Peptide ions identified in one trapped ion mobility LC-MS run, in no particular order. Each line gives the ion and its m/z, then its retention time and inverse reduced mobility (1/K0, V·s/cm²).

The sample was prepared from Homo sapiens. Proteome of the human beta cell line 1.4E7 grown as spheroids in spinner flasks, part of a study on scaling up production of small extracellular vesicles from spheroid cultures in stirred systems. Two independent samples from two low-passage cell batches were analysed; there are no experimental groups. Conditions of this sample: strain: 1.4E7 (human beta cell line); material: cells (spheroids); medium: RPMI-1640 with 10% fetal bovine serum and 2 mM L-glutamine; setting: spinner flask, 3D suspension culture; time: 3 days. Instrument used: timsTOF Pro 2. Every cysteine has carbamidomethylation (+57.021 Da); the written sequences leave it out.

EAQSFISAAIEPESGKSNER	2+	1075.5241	26.3	1.238
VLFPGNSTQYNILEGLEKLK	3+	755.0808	41.9	1.002
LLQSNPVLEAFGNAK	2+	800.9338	36.6	1.024
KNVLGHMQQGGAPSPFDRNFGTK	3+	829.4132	20.7	1.010
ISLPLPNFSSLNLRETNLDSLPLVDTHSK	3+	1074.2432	42.1	1.142
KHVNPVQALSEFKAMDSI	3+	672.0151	34.7	0.854
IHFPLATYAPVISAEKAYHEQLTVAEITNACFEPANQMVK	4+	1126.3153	40.8	1.198
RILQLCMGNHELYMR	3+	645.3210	28.5	0.900
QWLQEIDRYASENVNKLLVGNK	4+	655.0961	40.4	0.875
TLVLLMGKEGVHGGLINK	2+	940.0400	30.3	1.209
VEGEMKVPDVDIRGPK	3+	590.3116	22.3	0.871
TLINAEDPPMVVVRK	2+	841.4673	27.2	1.078
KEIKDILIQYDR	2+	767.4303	25.7	1.012
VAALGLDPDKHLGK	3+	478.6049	18.4	0.780
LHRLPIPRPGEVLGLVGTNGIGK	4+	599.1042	33.6	0.916
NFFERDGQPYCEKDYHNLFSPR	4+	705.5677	29.0	0.912
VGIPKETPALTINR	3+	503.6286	23.4	0.774
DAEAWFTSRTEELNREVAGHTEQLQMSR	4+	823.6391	34.5	0.968
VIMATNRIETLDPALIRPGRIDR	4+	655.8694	31.2	0.915
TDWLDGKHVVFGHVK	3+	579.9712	25.2	0.854
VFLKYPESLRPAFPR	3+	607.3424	30.6	0.937
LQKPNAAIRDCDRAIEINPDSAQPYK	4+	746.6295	20.1	0.945
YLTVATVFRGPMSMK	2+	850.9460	34.8	1.135
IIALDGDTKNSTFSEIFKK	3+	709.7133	32.4	0.962
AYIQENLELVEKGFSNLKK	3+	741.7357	36.0	0.965
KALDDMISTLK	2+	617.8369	27.0	0.948
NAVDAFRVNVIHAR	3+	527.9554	25.2	0.815
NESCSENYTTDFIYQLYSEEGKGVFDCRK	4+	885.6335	40.3	1.019
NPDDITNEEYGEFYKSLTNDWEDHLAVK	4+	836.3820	41.3	0.991
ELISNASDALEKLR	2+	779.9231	31.0	1.065
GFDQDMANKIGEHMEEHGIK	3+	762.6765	26.5	0.987
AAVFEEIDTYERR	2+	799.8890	27.5	1.049
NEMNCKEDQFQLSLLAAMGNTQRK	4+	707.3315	35.6	0.903
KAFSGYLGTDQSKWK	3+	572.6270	19.2	0.866
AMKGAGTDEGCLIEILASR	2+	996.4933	36.7	1.164
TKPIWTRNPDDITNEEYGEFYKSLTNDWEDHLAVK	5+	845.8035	38.7	0.992
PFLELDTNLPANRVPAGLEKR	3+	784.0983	32.4	0.938
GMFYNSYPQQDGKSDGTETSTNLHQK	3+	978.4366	17.5	1.090
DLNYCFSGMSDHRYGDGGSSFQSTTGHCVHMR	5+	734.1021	23.8	0.931
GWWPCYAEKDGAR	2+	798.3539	26.4	1.061
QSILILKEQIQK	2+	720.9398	26.0	1.003
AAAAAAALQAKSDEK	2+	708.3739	9.8	1.025
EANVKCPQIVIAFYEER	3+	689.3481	34.3	0.949
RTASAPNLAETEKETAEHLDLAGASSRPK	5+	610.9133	25.5	0.882
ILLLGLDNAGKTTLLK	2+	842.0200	36.1	1.158
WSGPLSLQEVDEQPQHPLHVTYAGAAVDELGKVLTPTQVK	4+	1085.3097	38.7	1.187
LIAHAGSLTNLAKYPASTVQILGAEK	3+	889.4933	33.5	1.134
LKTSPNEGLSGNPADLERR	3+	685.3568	15.9	0.957
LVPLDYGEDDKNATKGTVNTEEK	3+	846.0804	18.3	1.032
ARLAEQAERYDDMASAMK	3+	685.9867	20.6	0.865
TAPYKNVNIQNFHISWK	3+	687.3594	31.5	0.917
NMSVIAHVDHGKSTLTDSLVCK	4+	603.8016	22.9	0.839
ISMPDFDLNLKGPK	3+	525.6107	34.3	0.823
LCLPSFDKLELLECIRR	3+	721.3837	39.6	0.956
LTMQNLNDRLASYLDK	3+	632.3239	34.8	0.828
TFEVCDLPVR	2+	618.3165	30.6	0.890
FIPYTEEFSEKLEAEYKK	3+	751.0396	33.3	0.974
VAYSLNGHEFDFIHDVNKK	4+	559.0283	30.7	0.858
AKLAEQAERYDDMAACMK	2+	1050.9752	20.3	1.175
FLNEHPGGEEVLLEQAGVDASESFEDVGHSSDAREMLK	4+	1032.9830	37.6	1.153
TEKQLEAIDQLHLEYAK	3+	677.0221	29.1	0.920
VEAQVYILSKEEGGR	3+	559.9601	23.3	0.840
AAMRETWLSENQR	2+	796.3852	18.3	1.026